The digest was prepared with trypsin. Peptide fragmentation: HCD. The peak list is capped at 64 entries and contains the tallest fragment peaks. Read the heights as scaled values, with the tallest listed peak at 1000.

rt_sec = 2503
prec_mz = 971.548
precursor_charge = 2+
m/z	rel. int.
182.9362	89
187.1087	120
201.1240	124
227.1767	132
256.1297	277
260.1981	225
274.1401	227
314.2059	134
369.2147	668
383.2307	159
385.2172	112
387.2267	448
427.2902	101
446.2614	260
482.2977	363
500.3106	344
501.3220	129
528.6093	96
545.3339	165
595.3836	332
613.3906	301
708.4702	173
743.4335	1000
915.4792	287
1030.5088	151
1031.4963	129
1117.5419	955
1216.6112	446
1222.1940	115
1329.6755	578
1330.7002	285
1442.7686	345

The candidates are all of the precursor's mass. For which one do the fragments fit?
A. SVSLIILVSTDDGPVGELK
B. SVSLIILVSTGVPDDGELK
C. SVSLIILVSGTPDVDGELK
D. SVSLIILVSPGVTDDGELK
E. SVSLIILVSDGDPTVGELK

Which one? E, SVSLIILVSDGDPTVGELK. A count of matched b and y ions gives 13 for A, 12 for B, 12 for C, 12 for D and 15 for E.

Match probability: 99%
Peak assignments: 187.1087 b2+; 201.1240 int SL; 227.1767 int LI; 256.1297 b3-H2O+; 260.1981 y2+; 274.1401 b3+; 314.2059 int SLI; 369.2147 b4-H2O+; 387.2267 b4+; 427.2902 int SLII; 446.2614 y4+; 482.2977 b5-H2O+; 500.3106 b5+; 545.3339 y5+; 595.3836 b6-H2O+; 613.3906 b6+; 708.4702 b7-H2O+; 743.4335 y7+; 915.4792 y9+; 1030.5088 y10+; 1117.5419 y11+; 1216.6112 y12+; 1329.6755 y13+; 1442.7686 y14+